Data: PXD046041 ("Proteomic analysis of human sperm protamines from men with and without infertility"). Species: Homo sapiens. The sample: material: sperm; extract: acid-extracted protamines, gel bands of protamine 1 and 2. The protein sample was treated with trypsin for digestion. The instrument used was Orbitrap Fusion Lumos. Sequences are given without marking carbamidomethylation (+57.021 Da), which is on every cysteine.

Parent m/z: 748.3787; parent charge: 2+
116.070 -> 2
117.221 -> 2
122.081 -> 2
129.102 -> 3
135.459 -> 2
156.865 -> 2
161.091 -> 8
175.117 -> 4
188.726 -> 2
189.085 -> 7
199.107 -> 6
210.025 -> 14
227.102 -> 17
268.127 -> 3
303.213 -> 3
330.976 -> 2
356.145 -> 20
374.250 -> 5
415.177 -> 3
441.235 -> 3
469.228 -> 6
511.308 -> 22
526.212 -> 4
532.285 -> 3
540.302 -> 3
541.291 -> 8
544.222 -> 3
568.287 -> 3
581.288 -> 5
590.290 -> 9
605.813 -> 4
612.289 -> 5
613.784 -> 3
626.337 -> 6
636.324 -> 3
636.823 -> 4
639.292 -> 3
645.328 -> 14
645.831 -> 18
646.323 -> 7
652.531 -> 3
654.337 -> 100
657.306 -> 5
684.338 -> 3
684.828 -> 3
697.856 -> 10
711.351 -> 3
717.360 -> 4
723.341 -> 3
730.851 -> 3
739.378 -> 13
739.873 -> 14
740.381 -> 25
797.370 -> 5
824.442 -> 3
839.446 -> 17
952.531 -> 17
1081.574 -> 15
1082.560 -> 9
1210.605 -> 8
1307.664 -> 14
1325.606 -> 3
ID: TSPEELVNDHARK 0.99
Precursor mass error: +0.1 ppm | Matched intensity: 78% | From protein: Sperm protein associated with the nucleus on the X chromosome D (SPANXD, Q9BXN6) | Protein's organism: Homo sapiens
Interpreted peaks:
* 303.213 = y2 +RK
* 374.250 = y3 +A
* 511.308 = y4 +H
* 626.337 = y5 +D
* 740.381 = y6 +N
* 839.446 = y7 +V
* 952.531 = y8 +L
* 1081.574 = y9 +E
* 541.291 = y9^2
* 1210.605 = y10 +E
* 605.813 = y10^2
* 1307.664 = y11 +P
* 654.337 = y11^2
* 697.856 = y12^2 +S
* 189.085 = b2 +TS
* 415.177 = b4 +PE
* 544.222 = b5 +E
* 657.306 = b6 +L
* 129.102 = y1-H2O
* 723.341 = y6-NH3
* 532.285 = y9-H2O^2
* 645.328 = y11-H2O^2
* 645.831 = y11-NH3^2
* 268.127 = b3-H2O
* 526.212 = b5-H2O
* 639.292 = b6-H2O
* 161.091 = a2
* 739.378 = p-H2O^2
* 739.873 = p-NH3^2
* 199.107 = PE-CO internal
* 227.102 = PE internal
* 356.145 = PEE internal
* 469.228 = PEEL internal